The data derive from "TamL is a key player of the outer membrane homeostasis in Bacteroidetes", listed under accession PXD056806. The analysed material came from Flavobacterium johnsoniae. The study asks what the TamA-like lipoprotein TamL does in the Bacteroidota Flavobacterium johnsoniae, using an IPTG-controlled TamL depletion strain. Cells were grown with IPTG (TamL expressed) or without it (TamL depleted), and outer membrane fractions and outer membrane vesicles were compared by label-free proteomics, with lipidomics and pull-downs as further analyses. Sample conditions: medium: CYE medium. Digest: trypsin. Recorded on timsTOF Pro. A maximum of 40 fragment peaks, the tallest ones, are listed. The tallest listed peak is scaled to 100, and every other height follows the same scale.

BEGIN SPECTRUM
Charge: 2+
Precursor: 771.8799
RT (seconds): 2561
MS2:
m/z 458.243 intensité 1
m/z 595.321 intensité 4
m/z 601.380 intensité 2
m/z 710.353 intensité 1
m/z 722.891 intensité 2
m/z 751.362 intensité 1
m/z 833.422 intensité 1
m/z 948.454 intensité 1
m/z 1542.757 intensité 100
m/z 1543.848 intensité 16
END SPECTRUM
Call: VSDRFVEDGSYLR
P(correct): 0.90
Theoretical neutral mass: 1541.7474 Da
Bonds covered: 3 of 12
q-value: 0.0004
From protein: TonB-linked outer membrane protein, SusC/RagA family (SAMN05444388_1266, A0A1M5W982)
Matched peaks: 458.243 b4+; 595.321 y5+; 710.353 y6+; 833.422 b7+; 948.454 b8+; 1542.757 precursor+